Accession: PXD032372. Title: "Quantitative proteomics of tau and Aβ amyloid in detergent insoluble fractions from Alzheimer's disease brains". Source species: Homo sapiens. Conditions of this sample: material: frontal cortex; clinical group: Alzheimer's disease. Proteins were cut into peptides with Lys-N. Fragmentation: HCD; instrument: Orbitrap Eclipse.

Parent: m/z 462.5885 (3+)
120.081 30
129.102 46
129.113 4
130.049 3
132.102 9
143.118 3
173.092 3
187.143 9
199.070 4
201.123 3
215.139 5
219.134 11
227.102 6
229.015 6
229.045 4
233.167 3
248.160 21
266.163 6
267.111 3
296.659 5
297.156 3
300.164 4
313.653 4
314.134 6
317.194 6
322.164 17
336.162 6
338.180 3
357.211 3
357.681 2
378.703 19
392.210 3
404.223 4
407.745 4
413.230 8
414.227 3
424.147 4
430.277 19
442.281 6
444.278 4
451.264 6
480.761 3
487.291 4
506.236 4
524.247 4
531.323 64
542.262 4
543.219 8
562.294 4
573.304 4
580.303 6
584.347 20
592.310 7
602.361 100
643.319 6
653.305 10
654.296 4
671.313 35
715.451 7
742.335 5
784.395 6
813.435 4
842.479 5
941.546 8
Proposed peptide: KHEEFIATIRAA (firm, 99%)
Modifications: none
Mass error: -1.9 ppm
Backbone bonds with an ion: 7 of 11
Precursor neutral mass: 1384.744 Da
Stretches of unproven order: K1-H2, R10-A12
Fragment assignments:
- imm(F), 120.081
- imm(R), 129.113
- internal-AT, 173.092
- internal-TI-CO, 187.143
- internal-TI, 215.139
- b(2), 266.163
- internal-HE, 267.111
- y(3)-NH3, 300.164
- y(3), 317.194
- b(5) 2+, 336.162
- y(4), 430.277
- b(4)-H2O, 506.236
- b(4), 524.247
- y(5), 531.323
- internal-HEEF, 543.219
- y(6)-H2O, 584.347
- y(6), 602.361
- a(5), 643.319
- b(5)-H2O, 653.305
- b(5)-NH3, 654.296
- b(5), 671.313
- y(7), 715.451
- b(6), 784.395